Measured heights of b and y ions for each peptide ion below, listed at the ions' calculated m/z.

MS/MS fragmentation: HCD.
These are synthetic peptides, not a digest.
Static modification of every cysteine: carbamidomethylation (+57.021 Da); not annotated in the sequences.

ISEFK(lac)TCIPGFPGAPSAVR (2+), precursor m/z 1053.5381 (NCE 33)
175.119	89	y1
201.123	24	b2
330.166	21	b3
477.234	34	b4
529.309	77	y5
677.350	19	b5
754.421	288	y8
901.489	19	y9
958.510	24	y10
1055.563	999	y11
1168.647	79	y12

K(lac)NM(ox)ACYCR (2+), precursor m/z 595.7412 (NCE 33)
175.119	999	y1
315.166	190	b2
533.239	885	b4

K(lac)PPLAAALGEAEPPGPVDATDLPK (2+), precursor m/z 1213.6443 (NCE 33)
147.113	138	y1
244.166	428	y2
298.176	237	b2
357.250	99	y3
395.229	290	b3
472.277	36	y4
508.313	155	b4
573.324	85	y5
579.350	182	b5
644.361	133	y6
650.387	96	b6
721.424	197	b7
759.388	84	y7
834.508	59	b8
955.509	96	y9
1012.531	155	y10
1091.609	37	b11
1109.584	206	y11
1206.636	999	y12
1220.652	51	b12
1592.780	78	y16
1776.901	37	y18

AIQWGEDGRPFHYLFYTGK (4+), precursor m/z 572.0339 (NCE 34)
147.113	999	y1
185.128	605	b2
204.134	624	y2
305.182	712	y3
313.187	243	b3
468.245	578	y4
534.268	151	y13+++
596.290	464	y15+++
615.314	704	y5
728.398	417	y6
743.385	419	y12++
800.899	320	y13++
891.461	403	y7
893.931	836	y15++
986.971	168	y16++

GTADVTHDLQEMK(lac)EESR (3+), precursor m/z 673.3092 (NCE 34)
159.076	393	b2
175.119	494	y1
230.114	72	b3
262.151	543	y2
345.140	71	b4
360.680	85	y5++
391.194	388	y3
426.200	122	y6++
519.746	54	b10++
520.236	919	y4
720.352	999	y5
737.336	216	y11++
787.859	91	y12++
797.342	197	b8
837.394	100	y13++
851.393	753	y6
894.907	149	y14++
910.427	271	b9
922.404	122	b16++
930.426	243	y15++
980.435	732	y7
1038.485	156	b10
1108.494	293	y8
1167.528	221	b11
1221.578	262	y9
1298.568	73	b12
1336.605	331	y10
1473.664	87	y11

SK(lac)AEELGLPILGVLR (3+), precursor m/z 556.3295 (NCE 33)
175.119	270	y1
288.155	57	b2
288.203	19	y2
359.193	57	b3
444.293	300	y4
488.235	32	b4
557.377	999	y5
617.278	79	b5
730.362	13	b6
787.383	137	b7
900.467	66	b8
937.619	23	y9

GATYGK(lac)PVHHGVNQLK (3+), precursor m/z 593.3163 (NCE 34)
129.066	146	b2
147.113	169	y1
230.114	329	b3
260.197	109	y2
388.255	37	y3
393.177	6	b4
398.227	155	y7++
450.198	10	b5
466.757	259	y8++
502.298	101	y4
516.291	36	y9++
564.817	999	y10++
601.367	33	y5
658.388	365	y6
664.875	202	y11++
693.386	923	y12++
695.847	40	b13++
774.918	358	y13++
795.447	441	y7
825.442	100	y14++
932.506	263	y8
1031.574	57	y9
1128.627	620	y10
1385.765	19	y12